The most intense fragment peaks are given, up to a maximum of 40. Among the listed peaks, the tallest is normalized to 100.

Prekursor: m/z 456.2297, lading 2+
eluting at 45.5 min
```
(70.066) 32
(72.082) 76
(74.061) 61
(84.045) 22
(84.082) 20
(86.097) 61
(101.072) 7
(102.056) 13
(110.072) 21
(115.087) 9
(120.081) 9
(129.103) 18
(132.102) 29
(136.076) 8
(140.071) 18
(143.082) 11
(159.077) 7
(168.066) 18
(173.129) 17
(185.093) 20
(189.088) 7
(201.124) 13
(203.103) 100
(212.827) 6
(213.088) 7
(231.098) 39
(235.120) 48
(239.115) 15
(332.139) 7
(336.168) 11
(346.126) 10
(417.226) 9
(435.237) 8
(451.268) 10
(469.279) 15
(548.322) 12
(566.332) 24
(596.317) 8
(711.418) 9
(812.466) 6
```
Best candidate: TEDPHTVL
Conf.: 0.98
Molecular formula: C39H62N10O15 | Theoretical neutral mass: 910.4396 Da | Matched intensity: 77% | Backbone bonds with an ion: 4 of 7 | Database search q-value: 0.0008 | Organism: Homo sapiens | Observed mass: 910.445 Da
Interpreted peaks: y1 at 132.102 | y4 at 469.279 | y5 at 566.332 | b2 at 231.098 | b3 at 346.126 | y4-H2O at 451.268 | y5-H2O at 548.322 | b2-H2O at 213.088 | b6-H2O^2 at 332.139 | a1 at 74.061 | a2 at 203.103 | internal-TV-CO at 173.129 | internal-TV at 201.124 | internal-PH at 235.120 | internal-HT at 239.115 | internal-PHT at 336.168 | internal-PHTV at 435.237 | P immonium at 70.066 | V immonium at 72.082 | E-H2O immonium at 84.045 | L/I immonium at 86.097 | E immonium at 102.056 | H immonium at 110.072

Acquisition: Species sampled: Homo sapiens. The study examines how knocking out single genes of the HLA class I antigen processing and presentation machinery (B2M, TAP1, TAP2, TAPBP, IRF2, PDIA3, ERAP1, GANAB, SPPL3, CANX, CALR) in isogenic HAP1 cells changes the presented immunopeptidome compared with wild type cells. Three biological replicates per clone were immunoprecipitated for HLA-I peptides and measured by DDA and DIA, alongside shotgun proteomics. Conditions of this sample: strain: HAP1; material: cultured cells; extract: HLA class I immunopeptides (W6/32 immunoprecipitation). No digest: the peptides were measured without adding a protease. Measured on Q Exactive HF (HCD).